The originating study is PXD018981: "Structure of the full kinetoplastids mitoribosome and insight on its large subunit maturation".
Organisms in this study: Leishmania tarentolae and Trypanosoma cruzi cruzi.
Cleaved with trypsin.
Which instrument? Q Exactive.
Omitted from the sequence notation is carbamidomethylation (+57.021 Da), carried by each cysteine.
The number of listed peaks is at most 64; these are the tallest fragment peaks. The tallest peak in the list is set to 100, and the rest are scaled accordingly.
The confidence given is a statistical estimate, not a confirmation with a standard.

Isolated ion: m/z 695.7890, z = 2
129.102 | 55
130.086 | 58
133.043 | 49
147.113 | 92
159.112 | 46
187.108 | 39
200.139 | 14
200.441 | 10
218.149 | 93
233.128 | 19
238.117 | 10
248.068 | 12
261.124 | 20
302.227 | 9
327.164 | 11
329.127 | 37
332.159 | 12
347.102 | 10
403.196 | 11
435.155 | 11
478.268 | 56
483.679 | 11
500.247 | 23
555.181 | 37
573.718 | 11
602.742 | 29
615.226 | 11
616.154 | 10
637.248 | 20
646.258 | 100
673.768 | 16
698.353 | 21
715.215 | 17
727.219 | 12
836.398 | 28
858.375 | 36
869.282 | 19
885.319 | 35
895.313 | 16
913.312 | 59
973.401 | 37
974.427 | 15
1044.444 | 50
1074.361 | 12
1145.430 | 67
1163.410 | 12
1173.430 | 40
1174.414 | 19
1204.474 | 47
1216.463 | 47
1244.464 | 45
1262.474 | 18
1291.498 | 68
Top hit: VSCADCPTPYAK and a sodium ion in place of a proton (+21.982 Da), position not fixed by the fragments [90%]
Neutral mass: 1389.563 Da
Assignments: 129.10 is y1-H2O | 130.09 is y1-NH3 | 133.04 is immonium C(cam) | 147.11 is y1 | 159.11 is a2 | 187.11 is b2 | 200.14 is y2-H2O | 218.15 is y2 | 233.13 is int(PY-CO) | 248.07 is int(SC) | 261.12 is int(PY) | 329.13 is b3-H2O | 332.16 is int(PYA) | 478.27 is y4 | 555.18 is b5 | 602.74 is y10^2+ | 637.25 is y11-H2O^2+ | 646.26 is y11^2+ | 715.22 is b6 | 836.40 is y7 | 885.32 is a8 | 895.31 is b8-H2O | 913.31 is b8 | 973.40 is y8 | 1044.44 is y9 | 1145.43 is a10 | 1173.43 is b10 | 1204.47 is y10 | 1244.46 is b11 | 1291.50 is y11